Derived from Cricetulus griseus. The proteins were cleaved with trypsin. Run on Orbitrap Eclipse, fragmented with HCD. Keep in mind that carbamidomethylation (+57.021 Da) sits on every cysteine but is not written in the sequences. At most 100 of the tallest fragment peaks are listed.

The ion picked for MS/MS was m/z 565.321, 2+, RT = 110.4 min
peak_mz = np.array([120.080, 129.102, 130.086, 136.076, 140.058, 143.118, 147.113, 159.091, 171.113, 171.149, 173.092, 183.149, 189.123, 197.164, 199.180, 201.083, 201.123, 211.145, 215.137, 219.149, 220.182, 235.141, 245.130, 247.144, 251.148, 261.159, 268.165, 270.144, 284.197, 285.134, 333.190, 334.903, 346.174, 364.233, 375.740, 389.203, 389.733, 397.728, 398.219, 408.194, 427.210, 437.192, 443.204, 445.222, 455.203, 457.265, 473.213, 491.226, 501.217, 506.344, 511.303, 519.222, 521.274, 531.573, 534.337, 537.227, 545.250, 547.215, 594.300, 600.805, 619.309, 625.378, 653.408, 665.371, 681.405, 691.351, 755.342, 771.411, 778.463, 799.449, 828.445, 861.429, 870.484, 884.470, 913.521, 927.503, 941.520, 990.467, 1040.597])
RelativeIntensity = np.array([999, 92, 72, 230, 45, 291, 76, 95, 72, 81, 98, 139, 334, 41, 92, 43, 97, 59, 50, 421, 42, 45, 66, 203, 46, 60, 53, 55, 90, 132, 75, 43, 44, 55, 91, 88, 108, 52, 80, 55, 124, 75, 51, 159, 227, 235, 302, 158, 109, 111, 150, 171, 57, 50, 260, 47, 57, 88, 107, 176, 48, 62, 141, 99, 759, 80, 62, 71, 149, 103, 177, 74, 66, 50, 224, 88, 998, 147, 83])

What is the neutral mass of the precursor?
Subtract 1.00728 from the m/z and multiply the result by 2: 1128.627 Da.

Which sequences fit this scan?
- GLLLHFPYVA: very high

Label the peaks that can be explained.
y2 (189.123), b2 (171.113), b3 (284.197), b5 (534.337), b6 (681.405), b7 (778.463), b7²⁺ (389.733), b8 (941.520), b9 (1040.597), a2 (143.118), a5 (506.344), a6 (653.408), int(LLH) (364.233), int(LHF) (398.219), int(FPY) (408.194), int(LLHF) (511.303), int(HFPY) (545.250), F immonium (120.080), Y immonium (136.076)